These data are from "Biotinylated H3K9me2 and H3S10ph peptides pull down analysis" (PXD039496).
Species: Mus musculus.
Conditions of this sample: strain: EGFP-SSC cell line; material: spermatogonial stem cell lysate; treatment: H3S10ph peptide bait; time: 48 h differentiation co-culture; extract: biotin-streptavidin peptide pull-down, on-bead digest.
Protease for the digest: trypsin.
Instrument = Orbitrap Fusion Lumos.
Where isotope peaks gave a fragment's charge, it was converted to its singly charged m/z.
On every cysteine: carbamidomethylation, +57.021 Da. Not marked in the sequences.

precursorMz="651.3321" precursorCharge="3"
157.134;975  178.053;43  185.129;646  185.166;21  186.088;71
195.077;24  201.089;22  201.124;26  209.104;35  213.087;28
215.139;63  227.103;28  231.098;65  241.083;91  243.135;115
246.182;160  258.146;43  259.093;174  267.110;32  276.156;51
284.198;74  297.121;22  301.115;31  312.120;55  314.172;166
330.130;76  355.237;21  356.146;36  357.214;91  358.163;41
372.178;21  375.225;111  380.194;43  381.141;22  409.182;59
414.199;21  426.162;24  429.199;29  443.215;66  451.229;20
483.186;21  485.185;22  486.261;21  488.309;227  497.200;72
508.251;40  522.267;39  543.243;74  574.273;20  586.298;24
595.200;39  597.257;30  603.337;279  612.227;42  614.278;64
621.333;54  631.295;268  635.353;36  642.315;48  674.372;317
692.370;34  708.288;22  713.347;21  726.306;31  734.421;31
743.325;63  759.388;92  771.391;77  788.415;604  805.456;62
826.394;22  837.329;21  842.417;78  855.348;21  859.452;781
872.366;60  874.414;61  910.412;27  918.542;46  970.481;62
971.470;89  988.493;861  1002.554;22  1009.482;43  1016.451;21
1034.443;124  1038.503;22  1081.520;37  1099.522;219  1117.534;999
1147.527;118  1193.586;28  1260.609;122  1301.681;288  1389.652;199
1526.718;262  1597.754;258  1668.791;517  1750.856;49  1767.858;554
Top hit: ALVAAHELLCDKPEEEK
Chance of being right: 0.99
Theoretical neutral mass: 1950.9721 Da; Share of listed intensity explained: 47%; Backbone bonds with an ion: 12 of 16; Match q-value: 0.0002; Protein match: CCAAT/enhancer-binding protein zeta (Cebpz, P53569); Neutral mass: 1950.974 Da; Order taken from the database: A1-L2, P13-E15, E16-K17
Interpreted peaks: a2 157.134, b2 185.129, y15 1767.858, y14 1668.791, b7-H2O 674.372, y5 631.295, y12 1526.718, y13 1597.754, y11 1389.652, int EE 259.093, y8 1034.443, y10 1260.609, y9 1147.527, int EL 243.135, y6 759.388, int EE-H2O 241.083, b3 284.198, int EE-CO 231.098, y5-NH3 614.278, int EL-CO 215.139, b8 805.456, y7 874.414, int AAHE 409.182, y2 276.156, y15-NH3 1750.856, b9 918.542, y2-H2O 258.146, y6++ 380.194, int PEE 356.146, int AH 209.104, b7 692.370, int HE 267.110, y7-NH3++ 429.199, b11 1193.586, int PE 227.103, y14-NH3++ 826.394, int PEEE 485.185, b4 355.237, y8-H2O 1016.451, y9++ 574.273, int AHEL 451.229